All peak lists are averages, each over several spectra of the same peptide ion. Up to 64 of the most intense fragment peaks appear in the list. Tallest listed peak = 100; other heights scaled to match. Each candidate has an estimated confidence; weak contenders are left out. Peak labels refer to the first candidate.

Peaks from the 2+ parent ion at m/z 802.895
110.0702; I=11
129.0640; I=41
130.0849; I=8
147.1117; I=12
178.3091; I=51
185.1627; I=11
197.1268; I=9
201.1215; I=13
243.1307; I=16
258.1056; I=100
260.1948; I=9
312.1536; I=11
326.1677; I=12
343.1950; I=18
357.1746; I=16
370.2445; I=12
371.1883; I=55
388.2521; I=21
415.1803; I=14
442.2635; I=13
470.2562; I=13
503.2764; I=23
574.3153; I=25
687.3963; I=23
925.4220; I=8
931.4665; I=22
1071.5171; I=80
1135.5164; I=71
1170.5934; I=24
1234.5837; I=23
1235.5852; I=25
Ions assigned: y1 +K = 147.11, y2 +I = 260.19, y3 +Q = 388.25, y4 +D = 503.28, y5 +A = 574.32, y6 +L = 687.40, y8 +ED = 931.47, y10 +GM[Oxidation] = 1135.52, y11 +V = 1234.58, b2 +GA = 129.06, b3 +E = 258.11, b4 +L = 371.19, b5 +V = 470.26, y1-NH3 = 130.08, y3-H2O = 370.24, y10-CH4SO = 1071.52, y11-CH4SO = 1170.59, a4 = 343.20, a5 = 442.26, internal-EL = 243.13, internal-DQI = 357.17, internal-DLAD = 415.18, y11 M+1 = 1235.59
Sequences that fit:
1. GAELVGM[Oxidation]EDLADQIK (99%)
PTMs: oxidation on M7 | Formula: C67H113N17O26S | Theoretical neutral mass: 1603.7763 Da | Intensity explained: 84% | Bonds covered: 11 of 14 | Protein match: Large ribosomal subunit protein uL1 (rplA, P0A7L0) | Protein positions: 91-105 | Species: Escherichia coli | Order not shown by the fragments: G1-A2, G6-M7, E8-D9

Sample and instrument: Material from Escherichia coli was analysed. For these spectra the fragmentation method was HCD.